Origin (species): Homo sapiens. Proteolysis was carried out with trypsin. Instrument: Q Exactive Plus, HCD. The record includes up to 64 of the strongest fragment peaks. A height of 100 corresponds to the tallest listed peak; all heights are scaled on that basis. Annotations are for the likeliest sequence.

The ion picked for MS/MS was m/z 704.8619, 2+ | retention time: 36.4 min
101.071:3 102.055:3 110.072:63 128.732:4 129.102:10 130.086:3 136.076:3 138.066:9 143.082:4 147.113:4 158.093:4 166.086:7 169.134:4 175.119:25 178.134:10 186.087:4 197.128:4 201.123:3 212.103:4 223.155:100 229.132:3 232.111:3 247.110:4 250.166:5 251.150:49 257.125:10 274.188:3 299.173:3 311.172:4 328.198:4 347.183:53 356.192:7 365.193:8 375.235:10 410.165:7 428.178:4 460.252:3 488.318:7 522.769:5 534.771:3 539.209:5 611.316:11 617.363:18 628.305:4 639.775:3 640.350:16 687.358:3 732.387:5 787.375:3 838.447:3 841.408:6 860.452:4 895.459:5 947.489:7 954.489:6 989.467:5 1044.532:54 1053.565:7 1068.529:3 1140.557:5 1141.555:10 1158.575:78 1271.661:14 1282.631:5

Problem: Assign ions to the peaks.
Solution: 175.119 -> y1 +R; 274.188 -> y2 +V; 375.235 -> y3 +T; 488.318 -> y4 +L; 617.363 -> y5 +E; 732.387 -> y6 +D; 860.452 -> y7 +Q; 1044.532 -> y9 +PS; 522.769 -> y9++; 1158.575 -> y10 +N; 1271.661 -> y11 +I; 251.150 -> b2 +HI; 365.193 -> b3 +N; 158.093 -> y1-NH3; 1140.557 -> y10-H2O; 1141.555 -> y10-NH3; 347.183 -> b3-H2O; 223.155 -> a2; 201.123 -> internal-TV; 212.103 -> internal-NP; 428.178 -> internal-PSQD; 101.071 -> imm. Q; 102.055 -> imm. E; 110.072 -> imm. H

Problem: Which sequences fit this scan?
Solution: HINPSQDELTVR
How sure: near certain, 99%
Other possibilities: none in contention

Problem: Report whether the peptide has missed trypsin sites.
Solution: There are none.